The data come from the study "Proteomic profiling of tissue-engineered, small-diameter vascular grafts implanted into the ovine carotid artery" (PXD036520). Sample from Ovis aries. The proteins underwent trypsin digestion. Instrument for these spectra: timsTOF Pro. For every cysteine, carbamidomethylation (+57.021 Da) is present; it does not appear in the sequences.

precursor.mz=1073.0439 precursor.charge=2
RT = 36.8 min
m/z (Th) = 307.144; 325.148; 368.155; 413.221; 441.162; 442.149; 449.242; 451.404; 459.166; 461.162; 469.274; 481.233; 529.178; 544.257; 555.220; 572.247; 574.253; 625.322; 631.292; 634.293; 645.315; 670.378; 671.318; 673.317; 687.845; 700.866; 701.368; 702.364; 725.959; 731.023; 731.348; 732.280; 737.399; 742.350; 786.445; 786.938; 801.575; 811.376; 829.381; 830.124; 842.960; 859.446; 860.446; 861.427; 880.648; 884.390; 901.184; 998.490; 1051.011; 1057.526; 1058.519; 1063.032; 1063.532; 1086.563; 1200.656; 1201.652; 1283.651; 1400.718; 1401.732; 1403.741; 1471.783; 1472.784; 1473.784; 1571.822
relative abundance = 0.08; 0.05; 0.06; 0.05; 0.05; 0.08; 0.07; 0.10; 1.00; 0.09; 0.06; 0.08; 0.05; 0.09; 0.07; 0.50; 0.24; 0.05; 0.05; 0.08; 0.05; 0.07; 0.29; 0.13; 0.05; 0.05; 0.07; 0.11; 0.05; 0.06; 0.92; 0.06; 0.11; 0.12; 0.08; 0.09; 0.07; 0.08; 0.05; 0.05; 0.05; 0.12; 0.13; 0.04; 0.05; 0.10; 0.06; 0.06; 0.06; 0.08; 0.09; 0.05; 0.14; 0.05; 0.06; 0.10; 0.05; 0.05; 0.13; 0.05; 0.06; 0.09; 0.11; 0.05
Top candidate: [Acetyl]-MACGLVASNLNLKPGECLR (90%)
Modified residues: acetylation on the N-terminus
Formula: C89H153N27O28S3
Bonds covered: 6 of 18
Protein match: Galectin-1 (LGALS1, P81184)
Organism: Ovis aries
Precursor neutral mass: 2144.073 Da
Peak labels: 634.293 = y5; 700.866 = y12++; 701.368 = y12++ isotope; 731.348 = y6; 859.446 = y7; 860.446 = y7 isotope; 1086.563 = y9; 1400.718 = y12; 1471.783 = y13; 1472.784 = y13 isotope; 1473.784 = y13 2nd isotope